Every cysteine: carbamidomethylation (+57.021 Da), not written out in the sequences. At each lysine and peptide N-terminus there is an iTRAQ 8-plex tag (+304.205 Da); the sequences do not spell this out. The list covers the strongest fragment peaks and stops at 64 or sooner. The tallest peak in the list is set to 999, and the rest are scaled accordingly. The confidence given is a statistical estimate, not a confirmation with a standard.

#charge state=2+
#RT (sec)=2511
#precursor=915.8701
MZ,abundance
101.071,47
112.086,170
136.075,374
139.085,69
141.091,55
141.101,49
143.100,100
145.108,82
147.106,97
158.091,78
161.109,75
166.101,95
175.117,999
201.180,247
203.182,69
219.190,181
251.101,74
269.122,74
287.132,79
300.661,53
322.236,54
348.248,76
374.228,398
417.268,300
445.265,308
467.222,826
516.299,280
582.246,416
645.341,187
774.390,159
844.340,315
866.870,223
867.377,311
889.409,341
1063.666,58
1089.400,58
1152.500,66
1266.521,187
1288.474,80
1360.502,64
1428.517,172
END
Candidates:
  S[+79.9663]AAEEDFDDYER - 99%
Calculated mass: 1829.7300 Da
Precursor mass error: -2.4 ppm
Backbone bonds with an ion: 5 of 11
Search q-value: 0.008
Source protein: Secretory 16, isoform I (Sec16, X2JEM2)
Organism: Drosophila melanogaster
Order not shown by the fragments: S1-A2, A3-D6, F7-D8, Y10-E11
Peaks accounted for:
m/z 112.086: imm R-NH3
m/z 136.075: imm Y
m/z 158.091: y1-NH3
m/z 175.117: y1
m/z 287.132: y2-NH3
m/z 445.265: b2-H3PO4
m/z 467.222: y3
m/z 516.299: b3-H3PO4
m/z 582.246: y4
m/z 645.341: b4-H3PO4
m/z 774.390: b5-H3PO4
m/z 844.340: y6
m/z 866.870: prec-H3PO4++
m/z 867.377: prec-H3PO4++ 13C
m/z 889.409: b6-H3PO4
m/z 1266.521: b9-H3PO4
m/z 1288.474: y10

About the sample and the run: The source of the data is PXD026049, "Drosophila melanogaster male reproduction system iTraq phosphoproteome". The analysed material came from Drosophila melanogaster. Recorded for this sample: material: male reproductive system (testis, accessory gland, ejaculatory duct, ejaculatory bulb); extract: TiO2 phosphopeptide enrichment; mixed conditions: Wolbachia wMel-infected and uninfected males, 3 replicates each. Proteins were proteolysed with trypsin. Mass spectrometer Q Exactive HF, fragmentation HCD.